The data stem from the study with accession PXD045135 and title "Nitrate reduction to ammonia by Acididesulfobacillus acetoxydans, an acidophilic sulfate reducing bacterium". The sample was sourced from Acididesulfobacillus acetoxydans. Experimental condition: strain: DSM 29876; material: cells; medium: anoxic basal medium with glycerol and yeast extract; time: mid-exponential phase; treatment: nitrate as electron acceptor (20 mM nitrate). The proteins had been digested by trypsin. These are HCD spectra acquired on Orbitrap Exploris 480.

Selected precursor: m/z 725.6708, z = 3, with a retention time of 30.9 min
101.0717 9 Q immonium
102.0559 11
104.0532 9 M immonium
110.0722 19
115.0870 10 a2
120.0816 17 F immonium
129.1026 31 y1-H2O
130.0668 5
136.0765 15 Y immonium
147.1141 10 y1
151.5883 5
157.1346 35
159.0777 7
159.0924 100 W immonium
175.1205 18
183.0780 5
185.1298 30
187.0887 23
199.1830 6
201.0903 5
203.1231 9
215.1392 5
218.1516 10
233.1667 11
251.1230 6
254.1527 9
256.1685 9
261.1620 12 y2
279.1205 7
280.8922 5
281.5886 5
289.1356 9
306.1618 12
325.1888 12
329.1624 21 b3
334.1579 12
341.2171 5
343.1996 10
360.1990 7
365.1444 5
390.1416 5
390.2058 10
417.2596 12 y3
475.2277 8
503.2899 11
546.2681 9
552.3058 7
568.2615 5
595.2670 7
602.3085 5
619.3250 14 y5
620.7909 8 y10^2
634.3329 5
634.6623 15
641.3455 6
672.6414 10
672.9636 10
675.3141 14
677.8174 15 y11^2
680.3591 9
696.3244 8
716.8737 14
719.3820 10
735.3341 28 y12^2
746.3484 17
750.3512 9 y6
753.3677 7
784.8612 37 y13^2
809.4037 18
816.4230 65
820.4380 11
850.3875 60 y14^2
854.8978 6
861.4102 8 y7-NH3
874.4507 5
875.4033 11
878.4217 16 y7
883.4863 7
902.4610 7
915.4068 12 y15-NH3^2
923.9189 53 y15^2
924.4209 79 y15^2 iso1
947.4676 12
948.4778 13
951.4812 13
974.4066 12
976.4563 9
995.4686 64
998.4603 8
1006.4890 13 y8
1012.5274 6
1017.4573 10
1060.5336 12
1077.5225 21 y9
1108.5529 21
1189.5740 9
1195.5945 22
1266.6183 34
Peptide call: AAWFMVDNYAQQMSDRNK (99%)
Mods: none; Bonds covered: 14 of 17; Protein match: Dimethyl sulfoxide reductase DmsA (DEACI_1722, A0A8S0WHC7); Organism: Acididesulfobacillus acetoxydans; Order taken from the database: A1-W3, S14-D15
Apparently also in the isolation window: AIASLADENMFIR, charge 2, m/z 725.88; its peaks: y1 175.1205, b2 185.1298, b3 256.1685, b4 343.1996, y5 680.3591, y6 809.4037, y8 995.4686, y9 1108.5529, y10 1195.5945, y11 1266.6183